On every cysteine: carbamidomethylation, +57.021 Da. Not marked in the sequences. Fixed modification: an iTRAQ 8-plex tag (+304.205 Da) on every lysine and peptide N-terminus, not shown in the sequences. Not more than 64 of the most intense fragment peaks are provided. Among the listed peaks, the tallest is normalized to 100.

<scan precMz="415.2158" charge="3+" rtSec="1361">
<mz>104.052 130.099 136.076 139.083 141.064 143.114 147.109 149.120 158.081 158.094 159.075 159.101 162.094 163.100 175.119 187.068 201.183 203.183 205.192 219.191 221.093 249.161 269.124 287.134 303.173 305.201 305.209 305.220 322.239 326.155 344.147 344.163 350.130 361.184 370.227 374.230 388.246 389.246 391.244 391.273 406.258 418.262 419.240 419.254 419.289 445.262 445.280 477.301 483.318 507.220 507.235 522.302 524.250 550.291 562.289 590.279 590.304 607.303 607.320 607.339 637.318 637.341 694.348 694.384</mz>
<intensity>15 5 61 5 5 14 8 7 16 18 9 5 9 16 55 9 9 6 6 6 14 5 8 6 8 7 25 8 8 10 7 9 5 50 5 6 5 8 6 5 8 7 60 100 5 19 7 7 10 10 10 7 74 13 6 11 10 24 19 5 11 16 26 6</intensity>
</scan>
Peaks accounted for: 104.052 -> imm(M), 136.076 -> imm(Y), 158.094 -> y(1)-NH3, 175.119 -> y(1), 221.093 -> internal YG, 287.134 -> y(2)-NH3, 344.163 -> y(3)-NH3, 361.184 -> y(3), 419.254 -> b(1), 507.220 -> y(4)-NH3, 522.302 -> a(2), 524.250 -> y(4), 550.291 -> b(2), 607.320 -> b(3), 637.341 -> y(5), 694.348 -> y(6)
Interpretation: NMGLYGER - 99%
PTMs: only the fixed ones | Chemical formula: C46[13C]7H86N15[15N]O16S | Calculated mass: 1242.6334 Da | Explained intensity: 51% | Backbone bonds with an ion: 6 of 7 | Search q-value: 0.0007 | From protein: Aspartate aminotransferase (GOT2, A0ABI7W0V2) | Location: 237-244 | Precursor neutral mass: 1242.626 Da | Order not shown by the fragments: G6-E7

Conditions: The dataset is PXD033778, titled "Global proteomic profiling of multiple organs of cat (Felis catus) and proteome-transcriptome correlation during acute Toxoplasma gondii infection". Organism of origin: Felis catus. The sample: time: 7 days post-infection. The digestion used trypsin. The instrument in this experiment was TripleTOF 5600.